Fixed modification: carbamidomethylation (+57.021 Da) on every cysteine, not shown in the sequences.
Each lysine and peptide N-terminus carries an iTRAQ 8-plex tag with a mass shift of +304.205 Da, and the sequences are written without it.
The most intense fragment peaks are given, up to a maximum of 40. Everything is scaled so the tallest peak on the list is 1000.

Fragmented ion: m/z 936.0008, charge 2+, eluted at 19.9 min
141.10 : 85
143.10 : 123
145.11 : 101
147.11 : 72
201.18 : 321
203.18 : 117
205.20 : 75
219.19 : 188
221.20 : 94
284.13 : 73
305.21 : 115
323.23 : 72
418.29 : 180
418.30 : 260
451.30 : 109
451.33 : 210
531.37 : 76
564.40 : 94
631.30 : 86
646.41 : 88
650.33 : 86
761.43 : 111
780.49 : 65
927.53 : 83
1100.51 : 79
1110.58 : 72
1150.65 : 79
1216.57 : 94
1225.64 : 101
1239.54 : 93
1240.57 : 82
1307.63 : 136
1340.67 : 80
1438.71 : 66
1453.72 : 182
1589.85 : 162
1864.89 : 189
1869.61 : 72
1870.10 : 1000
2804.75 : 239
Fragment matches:
| m/z | ion |
|---|---|
| 564.40 | y2 |
| 780.49 | y4 |
| 1110.58 | y7 |
| 1225.64 | y8 |
| 1340.67 | y9 |
| 1453.72 | y10 |
| 418.30 | b1 |
| 531.37 | b2 |
| 646.41 | b3 |
| 761.43 | b4 |
| 1307.63 | b9 |
| 305.21 | tag ion |
Match: LLDDSNESELK
Estimated confidence: 99%
Alternatives: -
Mods: only the fixed ones
Chemical formula: C66[13C]14H135N19[15N]2O29
Mass error: -14.7 ppm
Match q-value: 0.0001
Observed mass: 1869.987 Da
Residues whose order the peaks leave open: S5-E7, S8-E9, L10-K11

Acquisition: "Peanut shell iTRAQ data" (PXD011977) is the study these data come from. The sample was taken from Arachis hypogaea. Sample details: run type: fraction series; material: shell; extract: high-pH reversed-phase peptide fraction; itraq channels: mixed treatment conditions. Proteins were subjected to digestion with trypsin. Instrument for these spectra: TripleTOF 5600.